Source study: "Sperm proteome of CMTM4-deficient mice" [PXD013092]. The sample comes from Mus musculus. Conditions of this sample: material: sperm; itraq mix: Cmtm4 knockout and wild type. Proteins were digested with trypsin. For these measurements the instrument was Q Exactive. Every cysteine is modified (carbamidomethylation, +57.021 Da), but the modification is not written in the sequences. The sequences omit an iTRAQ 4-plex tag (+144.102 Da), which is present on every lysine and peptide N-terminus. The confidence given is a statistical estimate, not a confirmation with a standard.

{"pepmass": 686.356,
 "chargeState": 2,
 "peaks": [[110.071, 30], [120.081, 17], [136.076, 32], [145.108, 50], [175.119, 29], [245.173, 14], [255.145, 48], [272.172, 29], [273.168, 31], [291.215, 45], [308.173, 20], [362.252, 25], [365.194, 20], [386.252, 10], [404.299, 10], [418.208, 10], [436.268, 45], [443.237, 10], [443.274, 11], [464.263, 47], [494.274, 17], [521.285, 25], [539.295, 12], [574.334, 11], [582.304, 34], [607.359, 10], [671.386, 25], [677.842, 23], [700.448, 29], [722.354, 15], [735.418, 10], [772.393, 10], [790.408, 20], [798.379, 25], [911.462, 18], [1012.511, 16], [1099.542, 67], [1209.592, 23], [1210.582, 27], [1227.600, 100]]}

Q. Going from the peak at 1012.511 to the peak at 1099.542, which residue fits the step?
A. Spacing 87.031 -> serine (S), residue mass 87.032.

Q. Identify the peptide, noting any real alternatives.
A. QSTLSEFYPR, probability 0.99

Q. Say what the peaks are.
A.
Imm-F 120.081
Imm-Y 136.076
cleaved tag 145.108
y1 175.119
a1 245.173
y2-NH3 255.145
y2 272.172
b1 273.168
y3-NH3 418.208
b3-H2O 443.237
b4 574.334
y4 582.304
parent-NH3++ 677.842
b6-H2O 772.393
b6 790.408
y6 798.379
y7 911.462
y8 1012.511
y9 1099.542

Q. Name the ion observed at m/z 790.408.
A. The ion observed at m/z 790.408 is b6. It represents the first 6 residues (QSTLSE), charge 1+.